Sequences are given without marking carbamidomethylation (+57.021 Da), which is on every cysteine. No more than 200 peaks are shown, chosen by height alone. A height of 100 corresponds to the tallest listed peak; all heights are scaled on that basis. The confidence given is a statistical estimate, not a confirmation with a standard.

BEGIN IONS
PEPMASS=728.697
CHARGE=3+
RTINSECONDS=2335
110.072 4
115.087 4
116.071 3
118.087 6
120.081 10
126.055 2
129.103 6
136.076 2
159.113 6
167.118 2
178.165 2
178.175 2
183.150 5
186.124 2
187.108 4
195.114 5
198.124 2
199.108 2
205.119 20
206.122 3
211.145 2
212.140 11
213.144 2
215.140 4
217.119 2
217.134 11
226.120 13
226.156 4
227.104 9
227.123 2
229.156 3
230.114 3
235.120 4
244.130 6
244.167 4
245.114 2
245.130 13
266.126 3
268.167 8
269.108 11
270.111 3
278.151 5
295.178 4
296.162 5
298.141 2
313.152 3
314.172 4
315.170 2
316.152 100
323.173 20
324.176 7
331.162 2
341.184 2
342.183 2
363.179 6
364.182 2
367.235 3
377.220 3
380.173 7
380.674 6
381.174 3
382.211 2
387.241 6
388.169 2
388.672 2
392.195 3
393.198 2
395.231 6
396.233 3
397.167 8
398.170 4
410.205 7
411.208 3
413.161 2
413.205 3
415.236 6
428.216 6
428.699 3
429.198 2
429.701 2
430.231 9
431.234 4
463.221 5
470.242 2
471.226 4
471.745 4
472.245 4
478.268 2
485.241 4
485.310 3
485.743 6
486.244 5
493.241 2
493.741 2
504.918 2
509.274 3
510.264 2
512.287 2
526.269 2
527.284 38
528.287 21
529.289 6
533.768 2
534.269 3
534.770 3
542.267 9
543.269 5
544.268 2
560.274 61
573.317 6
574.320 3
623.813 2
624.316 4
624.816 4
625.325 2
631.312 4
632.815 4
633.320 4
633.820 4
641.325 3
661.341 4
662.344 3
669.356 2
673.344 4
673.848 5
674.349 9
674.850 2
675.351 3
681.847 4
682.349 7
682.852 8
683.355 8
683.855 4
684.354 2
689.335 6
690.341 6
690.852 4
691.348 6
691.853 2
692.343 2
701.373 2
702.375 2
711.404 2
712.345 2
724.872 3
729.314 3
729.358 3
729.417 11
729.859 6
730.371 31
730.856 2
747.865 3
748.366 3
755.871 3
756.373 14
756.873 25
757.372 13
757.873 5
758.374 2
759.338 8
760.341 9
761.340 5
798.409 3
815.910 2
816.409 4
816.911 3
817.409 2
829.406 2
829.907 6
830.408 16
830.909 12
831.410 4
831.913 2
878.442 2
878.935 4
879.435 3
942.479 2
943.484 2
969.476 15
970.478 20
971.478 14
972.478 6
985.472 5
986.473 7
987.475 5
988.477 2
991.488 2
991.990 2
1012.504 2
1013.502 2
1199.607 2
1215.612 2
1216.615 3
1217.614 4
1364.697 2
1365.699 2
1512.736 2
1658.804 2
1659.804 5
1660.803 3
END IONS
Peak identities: 118.087 y1 +V, 205.119 y2 +S, 430.231 y4 +PQ, 527.284 y5 +P, 674.349 y6 +F, 1215.612 y11, 269.108 b2 +MH, 397.167 b3 +Q, 759.338 b6 +PHQ, 380.173 b6^2, 428.699 b7^2 +P, 969.476 b8 +L, 485.241 b8^2, 533.768 b9^2 +P, 632.815 b11^2 +PT, 682.349 b12^2 +V, 755.871 b13^2 +M[+15.9949], 829.406 b14^2 +F, 187.108 y2-18, 315.170 y3-18, 316.152 y3-17, 413.205 y4-17, 509.274 y5-18, 623.813 b11-18^2, 673.344 b12-18^2, 278.151 internal-PPT-18, 296.162 internal-PPT, 313.152 internal-PQS, 323.173 internal-PPQ, 342.183 internal-FPP, 363.179 internal-HQP, 395.231 internal-PPTV, 410.205 internal-PPQS, 470.242 internal-FPPQ, 542.267 internal-PPTVM[+15.9949], 573.317 internal-PHQPL, 689.335 internal-PPTVM[+15.9949]F, 110.072 H immonium, 120.081 F immonium, 206.122 y2 13C, 270.111 b2 13C, 324.176 internal-PPQ 13C, 364.182 internal-HQP 13C, 380.674 b6^2 13C, 381.174 b6^2 13C2, 396.233 internal-PPTV 13C, 398.170 b3 13C, 411.208 internal-PPQS 13C, 429.198 b7^2 13C, 431.234 y4 13C, 528.287 y5 13C, 529.289 y5 13C2, 543.269 internal-PPTVM[+15.9949] 13C, 544.268 internal-PPTVM[+15.9949] 13C2, 574.320 internal-PHQPL 13C, 633.320 b11^2 13C, 633.820 b11^2 13C2, 673.848 b12-18^2 13C, 675.351 y6 13C, 682.852 b12^2 13C, 683.355 b12^2 13C2, 683.855 b12^2 13C3
Best match: MHQPHQPLPPTVM[+15.9949]FPPQSV (confident)
Modified residues: oxidation on M13
Chemical formula: C99H150N26O26S2
Theoretical neutral mass: 2183.0656 Da
Matched intensity: 42%
Bonds covered: 13 of 18
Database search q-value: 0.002
Precursor neutral mass: 2183.069 Da
Stretches of unproven order: M1-H2, P4-Q6, P10-T11, P16-Q17

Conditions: The sample comes from Faecalibacterium duncaniae. Sample details: strain: A2-165; medium: BHIS-GAC (brain heart infusion, yeast extract, glucose, acetate, cysteine); material: culture supernatant; extract: Oasis HLB solid-phase extraction, 10 kDa filtrate (peptides); time: 25 h (late stationary phase). Digestion enzyme: none used. Spectra were acquired by HCD fragmentation; the instrument was Orbitrap Fusion Lumos.